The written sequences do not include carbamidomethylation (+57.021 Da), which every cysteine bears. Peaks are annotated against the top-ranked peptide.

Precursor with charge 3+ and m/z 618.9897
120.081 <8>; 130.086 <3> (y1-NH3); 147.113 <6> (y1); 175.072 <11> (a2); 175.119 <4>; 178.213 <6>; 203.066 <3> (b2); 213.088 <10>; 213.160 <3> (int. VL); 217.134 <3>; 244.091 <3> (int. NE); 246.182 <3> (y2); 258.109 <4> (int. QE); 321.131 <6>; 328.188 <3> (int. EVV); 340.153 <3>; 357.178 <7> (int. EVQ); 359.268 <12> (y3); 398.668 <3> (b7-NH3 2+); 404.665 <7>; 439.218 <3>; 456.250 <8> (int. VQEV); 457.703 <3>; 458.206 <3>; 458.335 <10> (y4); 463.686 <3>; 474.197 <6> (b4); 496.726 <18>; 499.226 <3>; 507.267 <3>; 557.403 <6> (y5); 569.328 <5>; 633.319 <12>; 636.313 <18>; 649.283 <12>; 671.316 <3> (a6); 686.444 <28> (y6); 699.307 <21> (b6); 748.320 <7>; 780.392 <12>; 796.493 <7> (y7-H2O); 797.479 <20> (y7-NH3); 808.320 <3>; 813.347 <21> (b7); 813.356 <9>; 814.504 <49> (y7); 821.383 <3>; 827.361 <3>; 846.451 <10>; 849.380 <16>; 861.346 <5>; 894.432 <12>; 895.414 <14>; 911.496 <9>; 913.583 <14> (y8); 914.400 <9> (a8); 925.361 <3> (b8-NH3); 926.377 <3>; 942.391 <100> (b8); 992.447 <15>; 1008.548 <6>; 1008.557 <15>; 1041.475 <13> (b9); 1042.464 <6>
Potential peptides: {"N[Deamidated]SDRPQNEVQEVVLVK": "near certain, 98%"}
Modified residues: deamidation on N1 | Elemental formula: C78H131N23O29 | Calculated mass: 1853.9483 Da | Explained intensity: 58% | Bond coverage: 12 of 15 | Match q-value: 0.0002 | Organism: Trichoplusia ni | Measured neutral mass: 1853.947 Da | Stretches of unproven order: N1-S2, D3-R4, P5-Q6

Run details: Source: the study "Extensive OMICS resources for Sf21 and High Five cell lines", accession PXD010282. Organisms in this study: Spodoptera frugiperda and Trichoplusia ni. Sample details: strain: High Five; material: cells; extract: tryptic peptides, high pH reversed-phase prefractionated; method: MaxQuant Andromeda peak list, HCD FTMS. Enzymatic digestion was performed using trypsin. Charge deconvolution was applied to those fragments whose charge was readable.